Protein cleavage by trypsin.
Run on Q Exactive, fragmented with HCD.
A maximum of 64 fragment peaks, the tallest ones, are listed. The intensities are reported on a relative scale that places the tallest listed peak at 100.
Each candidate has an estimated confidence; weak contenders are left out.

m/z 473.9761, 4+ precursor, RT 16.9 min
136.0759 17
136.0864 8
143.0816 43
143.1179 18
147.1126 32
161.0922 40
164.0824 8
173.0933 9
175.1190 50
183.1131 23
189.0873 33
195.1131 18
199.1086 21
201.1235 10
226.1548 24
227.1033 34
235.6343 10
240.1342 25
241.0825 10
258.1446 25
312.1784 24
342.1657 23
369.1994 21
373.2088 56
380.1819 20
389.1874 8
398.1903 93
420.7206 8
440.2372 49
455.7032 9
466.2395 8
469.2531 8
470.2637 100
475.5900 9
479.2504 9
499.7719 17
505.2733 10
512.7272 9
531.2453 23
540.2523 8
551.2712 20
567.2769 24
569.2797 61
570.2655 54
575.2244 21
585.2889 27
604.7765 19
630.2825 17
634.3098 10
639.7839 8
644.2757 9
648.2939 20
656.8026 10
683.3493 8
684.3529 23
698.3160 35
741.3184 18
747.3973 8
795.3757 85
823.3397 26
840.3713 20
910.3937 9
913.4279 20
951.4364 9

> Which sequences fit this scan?
C[Carbamidomethyl]REETFKQESQPPEK (99%)

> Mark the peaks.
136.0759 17 unassigned
136.0864 8 unassigned
143.0816 43 unassigned
143.1179 18 unassigned
147.1126 32 y1
161.0922 40 unassigned
164.0824 8 unassigned
173.0933 9 unassigned
175.1190 50 unassigned
183.1131 23 unassigned
189.0873 33 unassigned
195.1131 18 unassigned
199.1086 21 unassigned
201.1235 10 unassigned
226.1548 24 unassigned
227.1033 34 unassigned
235.6343 10 y4^2
240.1342 25 unassigned
241.0825 10 unassigned
258.1446 25 y2-18
312.1784 24 unassigned
342.1657 23 unassigned
369.1994 21 unassigned
373.2088 56 y3
380.1819 20 unassigned
389.1874 8 unassigned
398.1903 93 unassigned
420.7206 8 unassigned
440.2372 49 unassigned
455.7032 9 unassigned
466.2395 8 unassigned
469.2531 8 unassigned
470.2637 100 y4
475.5900 9 unassigned
479.2504 9 unassigned
499.7719 17 unassigned
505.2733 10 unassigned
512.7272 9 unassigned
531.2453 23 b8-18^2
540.2523 8 b8^2
551.2712 20 unassigned
567.2769 24 unassigned
569.2797 61 unassigned
570.2655 54 unassigned
575.2244 21 b4
585.2889 27 unassigned
604.7765 19 b9^2
630.2825 17 unassigned
634.3098 10 unassigned
639.7839 8 b10-17^2
644.2757 9 unassigned
648.2939 20 b10^2
656.8026 10 unassigned
683.3493 8 unassigned
684.3529 23 unassigned
698.3160 35 unassigned
741.3184 18 unassigned
747.3973 8 unassigned
795.3757 85 unassigned
823.3397 26 b6
840.3713 20 unassigned
910.3937 9 unassigned
913.4279 20 unassigned
951.4364 9 b7

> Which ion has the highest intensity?
The ion observed at m/z 470.2637 is y4. It represents the last 4 residues (PPEK), charge 1+.

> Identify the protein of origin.
Centrosomal protein of 170 kDa (CEP170, Q5SW79, Homo sapiens), residues 776 to 790.

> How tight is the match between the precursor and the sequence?
Compared with the calculated m/z (473.9756), the error amounts to +1.0 ppm.